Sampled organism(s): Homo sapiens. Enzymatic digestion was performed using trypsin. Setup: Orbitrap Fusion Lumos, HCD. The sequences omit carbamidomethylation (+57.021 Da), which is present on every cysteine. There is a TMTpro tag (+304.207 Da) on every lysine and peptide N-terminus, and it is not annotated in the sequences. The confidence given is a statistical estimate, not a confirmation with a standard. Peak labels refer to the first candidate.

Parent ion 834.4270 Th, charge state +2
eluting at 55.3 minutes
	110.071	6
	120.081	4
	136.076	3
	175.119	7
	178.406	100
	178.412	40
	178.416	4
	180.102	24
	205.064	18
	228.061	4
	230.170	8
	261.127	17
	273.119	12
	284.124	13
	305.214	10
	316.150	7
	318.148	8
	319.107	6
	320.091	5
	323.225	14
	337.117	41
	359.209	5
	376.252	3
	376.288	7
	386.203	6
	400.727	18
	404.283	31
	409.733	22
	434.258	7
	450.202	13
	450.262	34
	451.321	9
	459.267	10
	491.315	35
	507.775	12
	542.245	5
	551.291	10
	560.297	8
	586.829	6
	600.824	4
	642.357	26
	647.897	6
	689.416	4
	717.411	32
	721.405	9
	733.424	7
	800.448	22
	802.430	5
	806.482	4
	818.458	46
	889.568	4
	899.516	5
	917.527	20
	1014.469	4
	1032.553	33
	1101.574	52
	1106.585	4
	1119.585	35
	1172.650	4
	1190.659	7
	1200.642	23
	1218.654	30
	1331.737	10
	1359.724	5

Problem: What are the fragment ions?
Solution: 337.117 y3 +M[Oxidation]GN; 450.202 y4 +I; 404.283 b1 +V; 491.315 b2 +S; 717.411 b4 +PE; 818.458 b5 +T; 917.527 b6 +V; 1032.553 b7 +D; 1119.585 b8 +S; 1218.654 b9 +V; 1331.737 b10 +I; 273.119 y3-CH4SO; 319.107 y3-H2O; 320.091 y3-NH3; 386.203 y4-CH4SO; 800.448 b5-H2O; 899.516 b6-H2O; 1101.574 b8-H2O; 1200.642 b9-H2O; 376.288 a1; 689.416 a4; 1190.659 a9; 802.430 prec-CH4SO++; 205.064 M[Oxidation]G internal; 261.127 IM[Oxidation] internal; 316.150 TVD internal; 318.148 IM[Oxidation]G internal; 542.245 PETVD internal; 305.214 whole tag

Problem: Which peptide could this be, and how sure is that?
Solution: VSPETVDSVIM[Oxidation]GN
Probability correct: 0.99
Alternative assignments: none in contention

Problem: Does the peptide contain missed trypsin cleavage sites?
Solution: Missed cleavages: none.

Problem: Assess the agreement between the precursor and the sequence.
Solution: Referenced to the computed m/z of 834.4277, the error is -0.8 ppm.

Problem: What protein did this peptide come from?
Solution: 3-ketoacyl-CoA thiolase, mitochondrial (ACAA2, P42765), residues 46 to 58.